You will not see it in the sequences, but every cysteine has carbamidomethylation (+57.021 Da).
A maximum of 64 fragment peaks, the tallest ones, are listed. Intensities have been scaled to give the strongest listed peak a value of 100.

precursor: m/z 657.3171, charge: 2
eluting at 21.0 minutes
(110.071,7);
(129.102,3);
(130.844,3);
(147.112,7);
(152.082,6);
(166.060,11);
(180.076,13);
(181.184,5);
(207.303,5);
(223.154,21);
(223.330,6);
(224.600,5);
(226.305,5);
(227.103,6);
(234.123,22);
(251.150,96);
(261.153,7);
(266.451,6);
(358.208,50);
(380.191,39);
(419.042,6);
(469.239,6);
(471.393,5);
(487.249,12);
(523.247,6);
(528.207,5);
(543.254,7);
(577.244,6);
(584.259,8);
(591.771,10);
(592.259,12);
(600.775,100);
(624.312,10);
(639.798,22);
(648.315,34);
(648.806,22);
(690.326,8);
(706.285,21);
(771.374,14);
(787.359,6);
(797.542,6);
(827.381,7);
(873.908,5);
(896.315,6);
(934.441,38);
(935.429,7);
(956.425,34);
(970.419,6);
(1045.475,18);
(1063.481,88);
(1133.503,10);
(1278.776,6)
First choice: LHEYFHEPNK
Confidence: 0.99
PTMs: none | Share of listed intensity explained: 76% | Residues whose order the peaks leave open: none
Assigned peaks:
  110.07 imm. H
  129.10 y1-H2O
  147.11 y1
  223.15 a2
  227.10 internal-EP
  251.15 b2
  261.15 y2
  358.21 y3
  380.19 b3
  469.24 y4-H2O
  487.25 y4
  523.25 y8-H2O 2+
  543.25 b4
  584.26 b9 2+
  591.77 y9-H2O 2+
  592.26 y9-NH3 2+
  600.78 y9 2+
  624.31 y5
  648.32 prec-H2O 2+
  648.81 prec-NH3 2+
  690.33 b5
  771.37 y6
  827.38 b6
  934.44 y7
  956.43 b7
  1045.48 y8-H2O
  1063.48 y8

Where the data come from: Conditions of this sample: run type: standard. Fragmentation was done with HCD. Sample: chemically synthesised peptides.